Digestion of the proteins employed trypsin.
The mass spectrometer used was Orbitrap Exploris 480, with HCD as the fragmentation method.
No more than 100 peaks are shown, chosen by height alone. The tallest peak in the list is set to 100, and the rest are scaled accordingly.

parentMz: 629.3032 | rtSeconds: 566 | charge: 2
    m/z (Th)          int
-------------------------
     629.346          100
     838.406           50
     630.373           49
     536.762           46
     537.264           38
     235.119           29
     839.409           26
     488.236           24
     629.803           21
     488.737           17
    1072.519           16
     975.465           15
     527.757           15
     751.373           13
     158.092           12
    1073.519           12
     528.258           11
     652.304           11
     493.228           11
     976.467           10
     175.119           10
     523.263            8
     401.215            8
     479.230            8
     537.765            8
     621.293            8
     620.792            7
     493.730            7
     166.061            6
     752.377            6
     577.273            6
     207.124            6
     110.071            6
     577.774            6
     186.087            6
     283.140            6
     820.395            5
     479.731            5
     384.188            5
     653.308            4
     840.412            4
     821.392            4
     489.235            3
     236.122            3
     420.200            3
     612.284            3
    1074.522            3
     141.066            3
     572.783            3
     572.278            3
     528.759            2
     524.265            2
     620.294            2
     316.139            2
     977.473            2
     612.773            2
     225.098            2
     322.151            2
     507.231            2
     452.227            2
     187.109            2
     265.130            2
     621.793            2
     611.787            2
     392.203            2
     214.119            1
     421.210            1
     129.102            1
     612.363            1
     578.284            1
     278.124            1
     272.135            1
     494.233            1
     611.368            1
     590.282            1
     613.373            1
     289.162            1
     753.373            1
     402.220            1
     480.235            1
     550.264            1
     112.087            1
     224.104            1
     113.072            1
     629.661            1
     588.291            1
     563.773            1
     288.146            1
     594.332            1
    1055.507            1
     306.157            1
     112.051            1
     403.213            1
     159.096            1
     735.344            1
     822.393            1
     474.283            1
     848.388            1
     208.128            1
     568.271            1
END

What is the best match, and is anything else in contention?
1. NAPHSVEAYNR | confident

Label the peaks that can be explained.
y7	838.406
y9^2+	536.762
y9^2+ iso1	537.264
int(PH)	235.119
y7 iso1	839.409
y8^2+	488.236
y8^2+ iso1	488.737
y9	1072.519
y8	975.465
y9-H2O^2+	527.757
y6	751.373
a2	158.092
y9 iso1	1073.519
y9-H2O^2+ iso1	528.258
y5	652.304
y8 iso1	976.467
y1	175.119
y4	523.263
y8-H2O^2+	479.230
y9^2+ iso2	537.765
precursor-NH3^2+ iso1	621.293
precursor-NH3^2+	620.792
y6 iso1	752.377
int(PH-CO)	207.124
immonium H	110.071
b2	186.087
b3	283.140
y7-H2O	820.395
y8-H2O^2+ iso1	479.731
y5 iso1	653.308
y7 iso2	840.412
y7-H2O iso1	821.392
y8^2+ iso2	489.235
int(PH) iso1	236.122
b4	420.200
y9 iso2	1074.522
y10^2+ iso1	572.783
y10^2+	572.278
y9-H2O^2+ iso2	528.759
y4 iso1	524.265
precursor-H2O^2+	620.294
y8 iso2	977.473
int(HS)	225.098
int(PHS)	322.151
b5	507.231
y3	452.227
int(SV)	187.109
b3-H2O	265.130
precursor-NH3^2+ iso2	621.793
a4	392.203
y2-NH3	272.135
y2	289.162
y8-H2O^2+ iso2	480.235
int(PHSVE)	550.264
immonium R-NH3	112.087
b6-H2O	588.291
y10-NH3^2+	563.773
int(APH)	306.157
a2 iso1	159.096
b7	735.344
y7-H2O iso2	822.393
int(PH-CO) iso1	208.128

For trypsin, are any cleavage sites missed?
It has none.